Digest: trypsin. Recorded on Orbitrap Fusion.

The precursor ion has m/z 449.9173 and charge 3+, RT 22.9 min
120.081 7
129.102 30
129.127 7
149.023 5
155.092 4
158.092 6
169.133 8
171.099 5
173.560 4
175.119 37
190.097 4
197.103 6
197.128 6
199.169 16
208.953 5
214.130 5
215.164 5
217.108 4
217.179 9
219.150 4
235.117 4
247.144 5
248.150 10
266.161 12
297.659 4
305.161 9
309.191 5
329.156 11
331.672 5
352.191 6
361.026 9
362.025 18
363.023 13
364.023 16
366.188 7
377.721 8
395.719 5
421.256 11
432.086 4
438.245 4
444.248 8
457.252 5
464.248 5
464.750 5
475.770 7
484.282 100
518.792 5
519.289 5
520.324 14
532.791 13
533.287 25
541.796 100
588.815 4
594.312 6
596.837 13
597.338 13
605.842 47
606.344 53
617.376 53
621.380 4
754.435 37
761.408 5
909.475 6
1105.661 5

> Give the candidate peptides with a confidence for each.
HKN(+0.98)GRHPVVFR
Probability: 99%

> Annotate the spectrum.
175.119 [y1]; 421.256 [y3]; 520.324 [y4]; 617.376 [y5]; 309.191 [y5^2]; 754.435 [y6]; 377.721 [y6^2]; 484.282 [y8^2]; 541.796 [y9^2]; 605.842 [y10^2]; 266.161 [b2]; 594.312 [b5]; 297.659 [b5^2]; 366.188 [b6^2]; 464.248 [b8^2]; 158.092 [y1-NH3]; 305.161 [y2-NH3]; 475.770 [y8-NH3^2]; 533.287 [y9-NH3^2]; 248.150 [b2-H2O]; 909.475 [b8-H2O]; 169.133 [internal PV-CO]; 197.128 [internal PV]; 214.130 [internal GR]; 219.150 [internal VF-CO]; 235.117 [internal HP]; 247.144 [internal VF]; 329.156 [internal N(+0.98)GR]; 457.252 [internal KN(+0.98)GR]; 120.081 [imm. F]; 464.750 [b8^2 13C]; 606.344 [y10^2 13C]

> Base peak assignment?
The signal at m/z 541.796 corresponds to y9^2, namely the last 9 residues (NGRHPVVFR), charge 2+.

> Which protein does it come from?
Tyrosine-protein phosphatase non-receptor type 21 (PTPN21, Q16825), residues 245 to 255.

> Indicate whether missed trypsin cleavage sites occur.
Yes: after K2 and R5 (2 in all).

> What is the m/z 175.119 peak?
Ion: y1. m/z: 175.119. Corresponds to the last residue (R), charge 1+.